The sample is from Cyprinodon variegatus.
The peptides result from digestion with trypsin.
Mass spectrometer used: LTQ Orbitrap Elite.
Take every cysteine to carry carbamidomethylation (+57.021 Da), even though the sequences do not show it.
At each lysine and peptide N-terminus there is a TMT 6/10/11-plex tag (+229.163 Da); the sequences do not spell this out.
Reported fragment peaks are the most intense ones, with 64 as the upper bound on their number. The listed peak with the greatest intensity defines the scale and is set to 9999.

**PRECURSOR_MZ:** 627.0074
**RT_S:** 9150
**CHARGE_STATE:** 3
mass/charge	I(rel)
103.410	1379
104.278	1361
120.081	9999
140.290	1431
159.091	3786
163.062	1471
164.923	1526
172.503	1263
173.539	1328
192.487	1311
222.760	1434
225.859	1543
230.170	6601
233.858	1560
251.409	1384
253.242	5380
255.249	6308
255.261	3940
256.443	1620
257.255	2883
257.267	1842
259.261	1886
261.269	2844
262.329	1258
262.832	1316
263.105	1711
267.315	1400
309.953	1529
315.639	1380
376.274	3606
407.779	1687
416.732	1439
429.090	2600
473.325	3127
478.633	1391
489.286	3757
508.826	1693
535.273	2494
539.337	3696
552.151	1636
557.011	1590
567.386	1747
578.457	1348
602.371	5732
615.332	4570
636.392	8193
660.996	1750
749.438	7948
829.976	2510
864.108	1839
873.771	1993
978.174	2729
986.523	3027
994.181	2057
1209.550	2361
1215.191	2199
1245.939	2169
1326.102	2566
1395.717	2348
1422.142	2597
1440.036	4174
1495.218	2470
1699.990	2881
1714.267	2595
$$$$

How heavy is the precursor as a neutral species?
1878.000 Da, where the mass equals 3 times (m/z − 1.00728).

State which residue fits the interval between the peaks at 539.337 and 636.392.
The match is proline (P): gap 97.055, residue mass 97.053.

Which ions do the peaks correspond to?
120.08 -> imm F; 230.17 -> cleaved tag; 376.27 -> y1; 489.29 -> b3; 539.34 -> y2; 602.37 -> b4; 636.39 -> y3; 749.44 -> b5

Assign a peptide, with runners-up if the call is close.
1. ATSIFFESMPYK (secure, 99%)

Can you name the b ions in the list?
b3, b4 and b5.